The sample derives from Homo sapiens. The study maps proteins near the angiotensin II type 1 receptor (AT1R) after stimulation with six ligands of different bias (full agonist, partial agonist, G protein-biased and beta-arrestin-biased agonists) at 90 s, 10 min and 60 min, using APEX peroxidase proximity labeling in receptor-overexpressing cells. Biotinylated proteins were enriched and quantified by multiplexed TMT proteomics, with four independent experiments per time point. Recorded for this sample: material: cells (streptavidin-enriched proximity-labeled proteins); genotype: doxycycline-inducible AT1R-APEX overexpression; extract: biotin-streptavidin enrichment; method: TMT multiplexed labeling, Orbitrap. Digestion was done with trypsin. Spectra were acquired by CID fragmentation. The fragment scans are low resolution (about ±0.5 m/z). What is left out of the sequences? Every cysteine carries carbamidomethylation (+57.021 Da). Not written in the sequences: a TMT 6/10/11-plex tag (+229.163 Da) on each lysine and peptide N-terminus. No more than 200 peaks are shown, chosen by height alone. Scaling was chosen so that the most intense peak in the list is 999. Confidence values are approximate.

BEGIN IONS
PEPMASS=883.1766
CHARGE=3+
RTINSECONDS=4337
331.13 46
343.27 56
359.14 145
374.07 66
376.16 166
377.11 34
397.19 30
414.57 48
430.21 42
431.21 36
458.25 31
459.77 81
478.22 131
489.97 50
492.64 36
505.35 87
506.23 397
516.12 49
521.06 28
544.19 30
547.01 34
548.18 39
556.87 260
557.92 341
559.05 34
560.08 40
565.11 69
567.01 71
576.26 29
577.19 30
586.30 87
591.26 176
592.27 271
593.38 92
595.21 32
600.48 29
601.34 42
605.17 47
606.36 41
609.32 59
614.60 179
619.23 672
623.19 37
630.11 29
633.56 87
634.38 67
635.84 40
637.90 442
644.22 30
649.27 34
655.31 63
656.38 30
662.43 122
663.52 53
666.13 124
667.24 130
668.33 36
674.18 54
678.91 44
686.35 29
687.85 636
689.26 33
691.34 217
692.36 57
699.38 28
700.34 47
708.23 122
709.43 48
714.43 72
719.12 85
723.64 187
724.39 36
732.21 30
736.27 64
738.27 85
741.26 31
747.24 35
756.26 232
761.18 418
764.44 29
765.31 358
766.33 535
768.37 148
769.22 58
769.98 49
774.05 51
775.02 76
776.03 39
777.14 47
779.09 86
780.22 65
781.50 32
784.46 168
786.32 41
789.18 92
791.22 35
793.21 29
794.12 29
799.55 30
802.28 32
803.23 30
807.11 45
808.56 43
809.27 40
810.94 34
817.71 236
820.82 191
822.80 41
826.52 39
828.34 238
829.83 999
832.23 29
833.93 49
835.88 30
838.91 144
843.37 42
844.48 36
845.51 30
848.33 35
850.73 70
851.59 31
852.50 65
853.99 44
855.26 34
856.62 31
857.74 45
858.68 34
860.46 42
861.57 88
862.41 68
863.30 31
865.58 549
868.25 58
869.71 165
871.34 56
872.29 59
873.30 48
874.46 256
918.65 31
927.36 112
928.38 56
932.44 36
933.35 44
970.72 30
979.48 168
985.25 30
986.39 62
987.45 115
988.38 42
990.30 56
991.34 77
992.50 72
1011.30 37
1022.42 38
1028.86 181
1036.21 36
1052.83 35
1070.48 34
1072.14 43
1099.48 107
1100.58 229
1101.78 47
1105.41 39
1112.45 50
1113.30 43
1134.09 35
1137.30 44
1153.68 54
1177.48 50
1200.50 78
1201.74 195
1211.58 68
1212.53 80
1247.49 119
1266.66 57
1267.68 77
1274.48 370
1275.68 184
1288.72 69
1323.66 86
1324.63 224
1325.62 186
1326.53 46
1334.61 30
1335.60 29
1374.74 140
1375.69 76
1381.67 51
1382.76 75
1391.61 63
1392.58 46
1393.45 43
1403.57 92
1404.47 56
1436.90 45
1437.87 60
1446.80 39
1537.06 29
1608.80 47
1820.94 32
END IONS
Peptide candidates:
1. ISPQITNEVIGPELVHVSEK (confidence 99%)
Modifications: only the fixed ones
Molecular formula: C113[13C]8H201N27[15N]2O36
Calculated mass: 2646.4998 Da
Mass error: +3.1 ppm
Matched intensity: 19%
Bond coverage: 13 of 19
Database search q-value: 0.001
Neutral mass: 2646.508 Da
Specificity: one end was not made by the enzyme
Order not shown by the fragments: P3-Q4, I5-E8, P12-L14
Peak identities: y3 at 592.27 | b8^2 at 556.87 | y5 at 828.34 | y18-H2O^2 at 1100.58 | b10 at 1324.63 | y4 at 691.34 | b10 iso1 at 1325.62 | b17^2 at 1028.86 | b16^2 at 979.48 | y1 at 376.16 | b5 or y12^2 at 768.37 | y1-NH3 at 359.14 | y10^2 at 662.43 | y6 at 927.36 | y3 iso1 at 593.38 | y2 at 505.35 | y10 at 1323.66 | y11^2 at 719.12 | b9 at 1211.58 | b4 at 655.31 | y9 at 1266.66 | y4 iso1 at 692.36 | y6 iso1 at 928.38 | b1 at 343.27 | b11 at 1381.67 | b8 at 1112.45 | b8 iso1 at 1113.30 | b2 at 430.21 | y1 iso1 at 377.11 | b4 iso1 at 656.38